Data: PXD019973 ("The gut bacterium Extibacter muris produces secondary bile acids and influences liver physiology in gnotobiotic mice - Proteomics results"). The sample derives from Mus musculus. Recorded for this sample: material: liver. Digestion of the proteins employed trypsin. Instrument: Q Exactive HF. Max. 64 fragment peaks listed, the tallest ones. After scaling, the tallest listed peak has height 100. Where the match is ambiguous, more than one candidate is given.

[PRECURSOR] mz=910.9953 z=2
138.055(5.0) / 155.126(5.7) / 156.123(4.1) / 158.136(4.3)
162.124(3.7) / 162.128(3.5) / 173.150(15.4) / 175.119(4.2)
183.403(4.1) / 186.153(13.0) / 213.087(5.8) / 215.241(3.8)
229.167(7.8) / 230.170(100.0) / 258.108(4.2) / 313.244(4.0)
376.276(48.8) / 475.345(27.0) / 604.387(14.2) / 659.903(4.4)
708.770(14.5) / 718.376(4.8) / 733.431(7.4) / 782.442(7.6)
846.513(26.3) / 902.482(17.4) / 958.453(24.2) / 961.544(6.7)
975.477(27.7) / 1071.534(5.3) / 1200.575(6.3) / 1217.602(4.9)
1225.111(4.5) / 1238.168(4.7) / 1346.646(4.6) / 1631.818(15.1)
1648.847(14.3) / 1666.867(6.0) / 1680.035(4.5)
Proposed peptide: QEMNK[+229.1629]DLEEVK[+229.1629] (prob. 0.99)
PTMs: a TMT 6/10/11-plex tag on K5 and a TMT 6/10/11-plex tag on K11; Mass error: +0.3 ppm; Explained intensity: 70%; Bonds covered: 8 of 10; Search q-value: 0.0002; Species: Mus musculus; Residues the ladder does not order: Q1-E2, M3-N4
Peak identities: [(230.170, "tag ion"), (258.108, "b2"), (376.276, "y1"), (475.345, "y2"), (604.387, "y3"), (659.903, "y7^2+"), (718.376, "internal-MNK[+229.1629]D"), (733.431, "y4"), (782.442, "y9^2+"), (846.513, "y5"), (902.482, "parent-NH3^2+"), (958.453, "b6-NH3"), (961.544, "y6"), (975.477, "b6"), (1071.534, "b7-NH3"), (1200.575, "b8-NH3"), (1217.602, "b8"), (1346.646, "b9")]